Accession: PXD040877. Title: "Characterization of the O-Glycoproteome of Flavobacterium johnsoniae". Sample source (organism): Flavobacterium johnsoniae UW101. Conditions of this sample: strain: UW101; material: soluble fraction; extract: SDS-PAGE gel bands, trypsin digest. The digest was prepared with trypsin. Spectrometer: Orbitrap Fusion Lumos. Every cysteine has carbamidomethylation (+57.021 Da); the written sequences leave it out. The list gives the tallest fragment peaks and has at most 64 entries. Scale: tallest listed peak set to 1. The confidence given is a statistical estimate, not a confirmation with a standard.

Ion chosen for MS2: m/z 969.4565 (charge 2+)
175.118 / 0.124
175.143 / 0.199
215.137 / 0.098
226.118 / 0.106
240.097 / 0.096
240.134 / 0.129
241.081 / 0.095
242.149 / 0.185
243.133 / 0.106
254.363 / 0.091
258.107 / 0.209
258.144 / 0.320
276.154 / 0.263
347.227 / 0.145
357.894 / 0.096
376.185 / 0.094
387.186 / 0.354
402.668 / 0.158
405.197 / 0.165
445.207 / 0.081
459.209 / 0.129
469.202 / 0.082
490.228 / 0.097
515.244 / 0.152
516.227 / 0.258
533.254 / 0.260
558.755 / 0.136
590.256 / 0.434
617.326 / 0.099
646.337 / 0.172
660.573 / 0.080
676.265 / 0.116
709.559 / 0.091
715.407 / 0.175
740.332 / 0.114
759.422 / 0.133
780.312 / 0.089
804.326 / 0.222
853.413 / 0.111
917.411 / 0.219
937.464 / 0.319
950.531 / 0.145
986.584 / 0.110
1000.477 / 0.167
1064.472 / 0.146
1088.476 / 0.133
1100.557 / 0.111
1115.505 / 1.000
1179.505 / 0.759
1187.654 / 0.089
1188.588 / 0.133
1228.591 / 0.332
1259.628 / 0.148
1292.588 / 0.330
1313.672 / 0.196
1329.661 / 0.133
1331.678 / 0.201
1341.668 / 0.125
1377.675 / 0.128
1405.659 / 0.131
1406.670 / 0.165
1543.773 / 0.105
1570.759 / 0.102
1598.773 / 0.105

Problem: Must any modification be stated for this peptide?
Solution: Yes. Reportable: oxidation on M1.

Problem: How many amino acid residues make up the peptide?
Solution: Peptide length = 15 residues.

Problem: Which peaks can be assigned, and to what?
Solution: 276.154 [y2]; 405.197 [y3]; 533.254 [y4]; 646.337 [y5]; 759.422 [y6]; 676.265 [b5]; 804.326 [b6]; 917.411 [b7]; 459.209 [b7++]; 1064.472 [b8]; 1179.505 [b9]; 590.256 [b9++]; 1292.588 [b10]; 258.144 [y2-H2O]; 387.186 [y3-H2O]; 515.244 [y4-H2O]; 516.227 [y4-NH3]; 740.332 [b6-CH4SO]; 853.413 [b7-CH4SO]; 1000.477 [b8-CH4SO]; 1115.505 [b9-CH4SO]; 1228.591 [b10-CH4SO]; 1341.668 [b11-CH4SO]; 1598.773 [b13-CH4SO]; 937.464 [prec-CH4SO++]; 376.185 [internal-IFD]

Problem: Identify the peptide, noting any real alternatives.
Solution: M(+15.99)QRDEQIFDLIQEEK (confident, 99%)

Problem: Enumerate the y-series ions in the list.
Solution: y2, y3, y4, y5 and y6.

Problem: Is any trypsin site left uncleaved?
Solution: Missed cleavages: 1; C-terminal to R3.